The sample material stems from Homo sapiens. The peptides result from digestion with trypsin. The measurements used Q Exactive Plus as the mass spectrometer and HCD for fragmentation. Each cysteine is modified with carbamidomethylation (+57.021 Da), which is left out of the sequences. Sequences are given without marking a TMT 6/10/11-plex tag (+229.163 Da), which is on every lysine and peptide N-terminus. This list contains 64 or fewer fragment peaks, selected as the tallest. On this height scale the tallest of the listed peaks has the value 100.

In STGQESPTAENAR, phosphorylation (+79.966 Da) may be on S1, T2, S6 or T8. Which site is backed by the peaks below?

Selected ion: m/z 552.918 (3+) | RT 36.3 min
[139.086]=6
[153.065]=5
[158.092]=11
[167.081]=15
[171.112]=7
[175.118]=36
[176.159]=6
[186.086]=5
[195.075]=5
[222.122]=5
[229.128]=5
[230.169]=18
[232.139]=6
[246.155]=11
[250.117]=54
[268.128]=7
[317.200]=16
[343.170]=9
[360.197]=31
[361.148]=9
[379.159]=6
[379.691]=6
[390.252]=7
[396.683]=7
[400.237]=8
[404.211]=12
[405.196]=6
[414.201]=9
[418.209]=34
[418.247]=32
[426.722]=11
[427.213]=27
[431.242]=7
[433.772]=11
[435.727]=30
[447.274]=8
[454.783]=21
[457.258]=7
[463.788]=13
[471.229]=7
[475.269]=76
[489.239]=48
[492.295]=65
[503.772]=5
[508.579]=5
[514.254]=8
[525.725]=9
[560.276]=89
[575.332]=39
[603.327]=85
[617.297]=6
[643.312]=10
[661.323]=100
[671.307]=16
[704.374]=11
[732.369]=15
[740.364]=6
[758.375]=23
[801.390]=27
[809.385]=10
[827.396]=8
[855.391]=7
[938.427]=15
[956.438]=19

So it is S6: STGQES[Phospho]PTAENAR. For y7^2 at 379.691, y6 at 661.323 and y7 at 758.375, S6 gives a match and placement on T8 gives none. When tested against b2 at 418.247, b3 at 475.269 and b4 at 603.327, the placement at S6 holds and the placement at T2 does not. Looking at b2 at 418.247, b3 at 475.269 and b4 at 603.327, the match is with S6, not with S1.

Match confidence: 99%
Annotation: 158.09 y1-NH3; 175.12 y1; 186.09 int(GQ); 229.13 y2-NH3; 230.17 cleaved tag; 246.16 y2; 317.20 b1; 343.17 y3-NH3; 360.20 y3; 379.69 y7^2; 390.25 a2; 400.24 b2-H2O; 414.20 y8-H3PO4^2; 418.25 b2; 447.27 a3; 457.26 b3-H2O; 471.23 y4-H2O; 475.27 b3; 489.24 y4; 560.28 y5; 575.33 a4; 603.33 b4; 643.31 y6-H2O; 661.32 y6; 704.37 a5; 732.37 b5; 740.36 y7-H2O; 758.38 y7; 801.39 b6-H3PO4; 827.40 y8-H3PO4; 956.44 y9-H3PO4